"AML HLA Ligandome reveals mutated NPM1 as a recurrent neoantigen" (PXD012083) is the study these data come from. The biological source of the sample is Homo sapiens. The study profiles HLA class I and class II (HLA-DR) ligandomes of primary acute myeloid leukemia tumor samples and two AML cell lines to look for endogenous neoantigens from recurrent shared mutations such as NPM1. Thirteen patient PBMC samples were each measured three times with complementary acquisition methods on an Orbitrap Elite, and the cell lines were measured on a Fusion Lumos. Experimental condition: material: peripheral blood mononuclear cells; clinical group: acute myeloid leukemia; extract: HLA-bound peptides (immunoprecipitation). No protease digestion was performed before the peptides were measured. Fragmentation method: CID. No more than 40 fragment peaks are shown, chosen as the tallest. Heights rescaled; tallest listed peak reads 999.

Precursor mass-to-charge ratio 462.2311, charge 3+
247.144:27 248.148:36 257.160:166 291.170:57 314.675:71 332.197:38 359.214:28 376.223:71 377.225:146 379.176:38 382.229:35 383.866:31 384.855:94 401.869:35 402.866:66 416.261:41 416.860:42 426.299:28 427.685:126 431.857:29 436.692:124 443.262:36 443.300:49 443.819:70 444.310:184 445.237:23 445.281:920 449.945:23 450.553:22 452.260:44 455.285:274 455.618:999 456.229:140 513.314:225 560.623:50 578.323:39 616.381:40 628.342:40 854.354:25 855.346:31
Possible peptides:
#1 QKENAGEDPGLAR (0.90)
Bonds covered: 4 of 12
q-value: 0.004
Protein: Dermcidin (DCD, P81605)
Residues: 41-53
Organism: Homo sapiens
Neutral mass: 1383.671 Da
Identified fragments: 513.314: y5, 257.160: b2, 456.229: precursor-H2O 3+, 427.685: b8-H2O 2+, 436.692: b8 2+, 314.675: y6 2+, 416.261: y4, 628.342: y6, 379.176: b7 2+, 855.346: b8-NH3